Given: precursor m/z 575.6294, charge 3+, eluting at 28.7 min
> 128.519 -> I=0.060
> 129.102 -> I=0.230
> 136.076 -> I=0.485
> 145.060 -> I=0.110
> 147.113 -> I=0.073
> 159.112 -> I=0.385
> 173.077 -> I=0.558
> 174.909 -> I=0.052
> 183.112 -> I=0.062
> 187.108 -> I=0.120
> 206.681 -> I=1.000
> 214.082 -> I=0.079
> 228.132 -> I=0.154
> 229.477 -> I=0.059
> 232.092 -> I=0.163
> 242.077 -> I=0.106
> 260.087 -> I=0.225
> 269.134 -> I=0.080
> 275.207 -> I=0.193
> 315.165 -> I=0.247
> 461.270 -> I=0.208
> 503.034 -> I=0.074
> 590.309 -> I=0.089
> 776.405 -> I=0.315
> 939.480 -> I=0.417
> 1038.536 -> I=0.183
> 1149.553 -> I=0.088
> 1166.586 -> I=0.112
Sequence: DGSLSVQVYSVEGEKK [99%]
Mods: none
Formula: C74H121N19O28
Calculated mass: 1723.8628 Da
Mass error: +2.0 ppm
Backbone bonds with an ion: 9 of 15
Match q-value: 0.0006
Neutral mass: 1723.866 Da
Stretches of unproven order: D1-S3, L4-V6, S10-V11, G13-E14
Fragment ions: y1-H2O (129.102), immonium Y (136.076), a2 (145.060), y1 (147.113), int. SV-CO (159.112), int. SV (187.108), int. VQ (228.132), a3 (232.092), b3-H2O (242.077), b3 (260.087), y2 (275.207), int. SVQ (315.165), y4 (461.270), y5 (590.309), y7 (776.405), y8 (939.480), y9 (1038.536), y10 (1166.586)

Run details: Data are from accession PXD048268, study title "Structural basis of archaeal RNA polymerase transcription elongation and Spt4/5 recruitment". This one is from Pyrococcus furiosus. His-tag pulldown on MagneHis beads from lysed cells, acetone precipitation, SDS-PAGE with 23 gel slices, in-gel trypsin digestion, C18 nanoLC, Q Exactive HF DDA Top30; Mascot-merged results per lane. Recorded for this sample: strain: HisOnly; material: His-tag affinity eluate from cell lysate; genotype: plasmid expressing 6xHis-tag only; treatment: pulldown bait: His-tag only (control); time: 12 hours growth; medium: half-strength SME with yeast extract, peptone, pyruvate; setting: 95 °C, anaerobic. Protein cleavage by trypsin. Acquisition instrument: Q Exactive HF.